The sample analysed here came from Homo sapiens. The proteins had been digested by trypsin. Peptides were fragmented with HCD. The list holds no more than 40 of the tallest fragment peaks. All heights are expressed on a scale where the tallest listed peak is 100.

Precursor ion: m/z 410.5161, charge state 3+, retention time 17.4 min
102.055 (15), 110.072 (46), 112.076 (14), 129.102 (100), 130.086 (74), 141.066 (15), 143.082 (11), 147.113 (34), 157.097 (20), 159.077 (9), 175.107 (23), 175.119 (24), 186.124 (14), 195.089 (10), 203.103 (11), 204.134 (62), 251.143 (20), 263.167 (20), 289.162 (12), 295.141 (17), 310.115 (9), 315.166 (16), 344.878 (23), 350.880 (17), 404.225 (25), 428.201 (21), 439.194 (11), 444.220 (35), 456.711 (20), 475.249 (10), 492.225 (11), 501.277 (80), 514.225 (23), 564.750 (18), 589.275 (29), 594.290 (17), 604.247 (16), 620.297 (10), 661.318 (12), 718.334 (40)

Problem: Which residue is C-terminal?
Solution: Lysine (K)

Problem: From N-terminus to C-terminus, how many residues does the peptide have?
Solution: The peptide is 13 residues long.

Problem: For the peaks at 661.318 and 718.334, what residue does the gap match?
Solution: The difference is 57.016, which corresponds to glycine (G), residue mass 57.021.

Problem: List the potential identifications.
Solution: TTN[Deamidated]GHGGEAAEGK 0.99

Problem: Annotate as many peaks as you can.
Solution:
102.055,immonium E
110.072,immonium H
129.102,y1-H2O
130.086,y1-NH3
143.082,int(AA)
147.113,y1
175.107,a2
186.124,y2-H2O
195.089,int(GH)
203.103,b2
204.134,y2
310.115,int(N[Deamidated]GH)
315.166,y3-H2O
428.201,y9^2
456.711,y10^2
475.249,y5
514.225,y11^2
564.750,y12^2
661.318,y7
718.334,y8

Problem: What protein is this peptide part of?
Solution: Tripartite motif-containing protein 29 (TRIM29, Q14134), residues 42 to 54.

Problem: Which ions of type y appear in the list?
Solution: y1, y2, y5, y7, y8, y9, y10, y11 and y12.

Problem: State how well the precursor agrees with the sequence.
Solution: Against the calculated m/z of 410.5179, the error is -4.5 ppm.

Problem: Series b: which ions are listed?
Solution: b2.